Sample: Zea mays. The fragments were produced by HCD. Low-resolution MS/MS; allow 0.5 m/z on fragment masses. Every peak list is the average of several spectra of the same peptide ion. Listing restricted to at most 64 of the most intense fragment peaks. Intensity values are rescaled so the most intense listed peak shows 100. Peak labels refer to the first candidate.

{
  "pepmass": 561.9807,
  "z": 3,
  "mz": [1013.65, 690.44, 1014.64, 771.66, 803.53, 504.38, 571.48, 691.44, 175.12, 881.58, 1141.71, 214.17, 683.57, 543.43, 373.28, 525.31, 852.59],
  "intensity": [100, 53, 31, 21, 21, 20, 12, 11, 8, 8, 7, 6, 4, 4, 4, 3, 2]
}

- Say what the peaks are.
  175.12 is y1+, 214.17 is b3+, 373.28 is y3-H2O+, 504.38 is y4+, 525.31 is b6-H2O+, 543.43 is b6+, 571.48 is y10++, 683.57 is y12-H2O++, 690.44 is y6+, 691.44 is y6+ isotope, 771.66 is y14++, 803.53 is y7+, 881.58 is b9+, 1013.65 is y9+, 1014.64 is y9+ isotope, 1141.71 is y10+

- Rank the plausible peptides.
  AAASELKPILGEIESR
ID confidence: high
Next best: -